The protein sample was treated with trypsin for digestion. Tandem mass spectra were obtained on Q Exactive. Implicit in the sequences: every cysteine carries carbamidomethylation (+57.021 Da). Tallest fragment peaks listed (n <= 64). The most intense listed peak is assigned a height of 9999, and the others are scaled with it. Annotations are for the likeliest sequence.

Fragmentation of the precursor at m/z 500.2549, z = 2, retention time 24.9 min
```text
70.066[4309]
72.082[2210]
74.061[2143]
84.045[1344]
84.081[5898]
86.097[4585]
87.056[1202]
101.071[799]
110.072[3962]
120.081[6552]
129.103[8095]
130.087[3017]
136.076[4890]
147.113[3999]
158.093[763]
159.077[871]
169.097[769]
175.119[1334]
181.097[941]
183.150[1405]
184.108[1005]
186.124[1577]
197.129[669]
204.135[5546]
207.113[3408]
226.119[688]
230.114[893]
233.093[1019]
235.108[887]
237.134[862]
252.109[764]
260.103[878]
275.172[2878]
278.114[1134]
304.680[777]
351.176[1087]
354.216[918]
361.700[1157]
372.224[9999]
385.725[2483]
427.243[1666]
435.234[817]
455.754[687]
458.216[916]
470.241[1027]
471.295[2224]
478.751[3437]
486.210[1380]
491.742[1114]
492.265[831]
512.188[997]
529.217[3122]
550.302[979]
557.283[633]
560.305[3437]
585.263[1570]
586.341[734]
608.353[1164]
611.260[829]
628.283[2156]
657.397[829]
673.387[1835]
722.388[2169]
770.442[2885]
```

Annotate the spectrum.
147.113: y(1) +K
204.135: y(2) +G
275.172: y(3) +A
372.224: y(4) +P
471.295: y(5) +V
608.353: y(6) +H
304.680: y(6)^2
722.388: y(7) +N
361.700: y(7)^2
435.234: y(8)^2 +F
278.114: b(2) +(+43.01)-SF
529.217: b(4) +NH
628.283: b(5) +V
129.103: y(1)-H2O
130.087: y(1)-NH3
186.124: y(2)-H2O
354.216: y(4)-H2O
260.103: b(2)-H2O
512.188: b(4)-NH3
611.260: b(5)-NH3
491.742: precursor-NH3^2
169.097: int PA
197.129: int VP
226.119: int PAG
237.134: int HV
252.109: int NH
351.176: int NHV
70.066: imm P
72.082: imm V
84.081: imm K-NH3
87.056: imm N
110.072: imm H
120.081: imm F

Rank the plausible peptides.
(+43.01)-SFNHVPAGK
How sure: probable

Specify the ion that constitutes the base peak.
That peak, m/z 372.224, is y(4): the last 4 residues (PAGK), charge 1+.